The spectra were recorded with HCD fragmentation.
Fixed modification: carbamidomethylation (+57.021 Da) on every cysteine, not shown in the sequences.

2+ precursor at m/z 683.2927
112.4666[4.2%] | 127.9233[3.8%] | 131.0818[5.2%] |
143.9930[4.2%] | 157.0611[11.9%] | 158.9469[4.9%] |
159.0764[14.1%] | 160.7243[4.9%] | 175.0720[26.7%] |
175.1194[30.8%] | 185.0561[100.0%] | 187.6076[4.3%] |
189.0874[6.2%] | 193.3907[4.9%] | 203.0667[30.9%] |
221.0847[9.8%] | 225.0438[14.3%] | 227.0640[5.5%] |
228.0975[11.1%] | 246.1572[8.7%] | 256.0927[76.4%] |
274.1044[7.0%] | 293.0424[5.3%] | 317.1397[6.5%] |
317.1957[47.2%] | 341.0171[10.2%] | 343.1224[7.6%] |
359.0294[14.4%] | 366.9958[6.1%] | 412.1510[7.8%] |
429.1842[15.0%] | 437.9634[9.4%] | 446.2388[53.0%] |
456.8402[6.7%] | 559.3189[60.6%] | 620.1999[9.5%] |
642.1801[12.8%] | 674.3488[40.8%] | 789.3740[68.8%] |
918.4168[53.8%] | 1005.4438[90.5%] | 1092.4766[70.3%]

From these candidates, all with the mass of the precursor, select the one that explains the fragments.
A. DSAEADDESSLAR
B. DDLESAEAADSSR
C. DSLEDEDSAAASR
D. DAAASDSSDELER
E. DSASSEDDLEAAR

E
Number of matched b and y ions: 5 for A, 1 for B, 2 for C, 1 for D and 12 for E.

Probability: 99%
Assignments:
int. SA-CO 131.0818
int. SA 159.0764
a_2 175.0720
y_1 175.1194
b_2-H2O 185.0561
b_2 203.0667
y_2 246.1572
b_3-H2O 256.0927
b_3 274.1044
y_3 317.1957
b_4-H2O 343.1224
y_4 446.2388
y_5 559.3189
y_6 674.3488
y_7 789.3740
y_8 918.4168
y_9 1005.4438
y_10 1092.4766